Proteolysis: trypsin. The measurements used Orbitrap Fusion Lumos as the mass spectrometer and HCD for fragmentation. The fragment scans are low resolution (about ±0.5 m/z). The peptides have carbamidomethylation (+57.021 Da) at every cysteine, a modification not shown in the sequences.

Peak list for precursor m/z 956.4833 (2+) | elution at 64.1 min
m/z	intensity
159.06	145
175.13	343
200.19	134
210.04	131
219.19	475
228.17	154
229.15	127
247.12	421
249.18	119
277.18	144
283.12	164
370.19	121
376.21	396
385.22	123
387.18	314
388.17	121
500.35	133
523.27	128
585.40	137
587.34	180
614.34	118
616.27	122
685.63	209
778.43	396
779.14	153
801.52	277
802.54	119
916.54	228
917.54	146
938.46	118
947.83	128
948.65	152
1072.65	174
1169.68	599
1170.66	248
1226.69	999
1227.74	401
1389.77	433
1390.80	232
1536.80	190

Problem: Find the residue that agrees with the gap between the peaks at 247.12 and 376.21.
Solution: The gap comes to 129.09. The residue that fits is glutamate (E), residue mass 129.04.

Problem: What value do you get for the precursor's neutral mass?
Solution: 1910.952 Da, from (m/z − 1.00728) × 2.

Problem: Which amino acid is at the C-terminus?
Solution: R, arginine.

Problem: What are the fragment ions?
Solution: 175.13: y1; 219.19: a2; 247.12: b2; 370.19: y3-17; 376.21: b3; 387.18: y3; 500.35: y4; 523.27: b4; 585.40: y11^2; 587.34: y5; 801.52: y7; 802.54: y7 13C; 916.54: y8; 917.54: y8 13C; 947.83: prec-18^2; 1072.65: y10; 1169.68: y11; 1170.66: y11 13C; 1226.69: y12; 1227.74: y12 13C; 1389.77: y13; 1390.80: y13 13C; 1536.80: y14

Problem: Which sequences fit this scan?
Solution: FVEFYGPGVDTLSLPDR 99%